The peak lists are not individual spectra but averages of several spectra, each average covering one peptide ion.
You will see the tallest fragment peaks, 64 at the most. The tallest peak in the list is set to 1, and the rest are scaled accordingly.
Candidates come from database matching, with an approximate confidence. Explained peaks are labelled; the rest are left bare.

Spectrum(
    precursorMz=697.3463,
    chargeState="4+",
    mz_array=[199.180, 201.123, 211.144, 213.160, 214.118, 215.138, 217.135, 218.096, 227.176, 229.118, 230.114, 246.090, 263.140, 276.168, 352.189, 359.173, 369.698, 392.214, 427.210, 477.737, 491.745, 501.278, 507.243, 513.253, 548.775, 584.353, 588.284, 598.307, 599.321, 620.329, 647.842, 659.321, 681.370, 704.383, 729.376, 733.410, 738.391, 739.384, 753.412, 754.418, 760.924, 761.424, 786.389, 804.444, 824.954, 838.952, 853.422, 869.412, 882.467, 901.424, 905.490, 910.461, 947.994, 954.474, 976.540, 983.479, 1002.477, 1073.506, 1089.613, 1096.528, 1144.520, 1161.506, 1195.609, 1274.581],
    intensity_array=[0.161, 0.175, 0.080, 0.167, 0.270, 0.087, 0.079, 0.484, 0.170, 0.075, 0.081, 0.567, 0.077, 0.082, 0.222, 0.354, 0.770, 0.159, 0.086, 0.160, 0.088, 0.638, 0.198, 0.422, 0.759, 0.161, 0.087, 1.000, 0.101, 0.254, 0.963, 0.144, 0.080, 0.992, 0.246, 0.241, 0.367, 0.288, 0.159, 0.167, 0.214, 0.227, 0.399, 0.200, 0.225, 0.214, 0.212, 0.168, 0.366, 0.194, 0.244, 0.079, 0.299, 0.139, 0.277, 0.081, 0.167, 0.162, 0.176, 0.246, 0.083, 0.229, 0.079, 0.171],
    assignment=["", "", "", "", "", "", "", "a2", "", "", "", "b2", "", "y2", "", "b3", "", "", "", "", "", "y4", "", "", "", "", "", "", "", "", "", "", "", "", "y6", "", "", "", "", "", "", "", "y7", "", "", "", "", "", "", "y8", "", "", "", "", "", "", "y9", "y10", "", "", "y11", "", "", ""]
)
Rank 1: NMIT[Carbamidomethyl]GAAQMDGAILVVAATDGPMPQTR
P(correct): 0.90
Modified residues: carbamidomethylation on T4
Elemental formula: C116H196N34O39S3
Theoretical neutral mass: 2785.3561 Da
Matched intensity: 20%
Residues whose order the peaks leave open: N1-M2, T4-V16, P22-M23, P24-Q25, T26-R27

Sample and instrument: The sample was prepared from Escherichia coli. The fragmentation method was HCD.